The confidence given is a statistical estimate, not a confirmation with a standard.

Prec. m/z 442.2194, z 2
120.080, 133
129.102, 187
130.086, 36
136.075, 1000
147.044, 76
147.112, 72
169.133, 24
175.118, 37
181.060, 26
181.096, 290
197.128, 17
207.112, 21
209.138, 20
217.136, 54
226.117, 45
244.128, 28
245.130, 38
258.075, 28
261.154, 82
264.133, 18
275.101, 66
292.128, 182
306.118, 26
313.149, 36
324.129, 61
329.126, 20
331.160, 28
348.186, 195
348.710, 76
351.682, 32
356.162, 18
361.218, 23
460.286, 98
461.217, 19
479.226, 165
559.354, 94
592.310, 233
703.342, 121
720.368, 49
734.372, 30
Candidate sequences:
1) YQLAC(cam)TK, 0.98
Mods: carbamidomethylation on C5 | Formula: C38H62N10O12S | Calculated mass: 882.4269 Da | Intensity explained: 57% | Cleavages seen: 4 of 6 | Protein match: Transcription regulator protein BACH2 (Bach2, P97303) | Residues: 233-239 | Protein's organism: Mus musculus
Peak annotations: y1 at 147.112, y4 at 479.226, y5 at 592.310, y6 at 720.368, b2 at 292.128, y1-H2O at 129.102, y1-NH3 at 130.086, y4-H2O at 461.217, y6-NH3 at 703.342, y6-H2O++ at 351.682, b2-NH3 at 275.101, a2 at 264.133, immonium Y at 136.075

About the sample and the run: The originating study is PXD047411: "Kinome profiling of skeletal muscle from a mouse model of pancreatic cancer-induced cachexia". The sample was taken from Mus musculus. Sample details: strain: C57BL/6J; material: quadriceps muscle; extract: multiplexed kinase inhibitor bead enrichment. Enzyme: trypsin. Mass spectrometer Q Exactive HF, fragmentation HCD.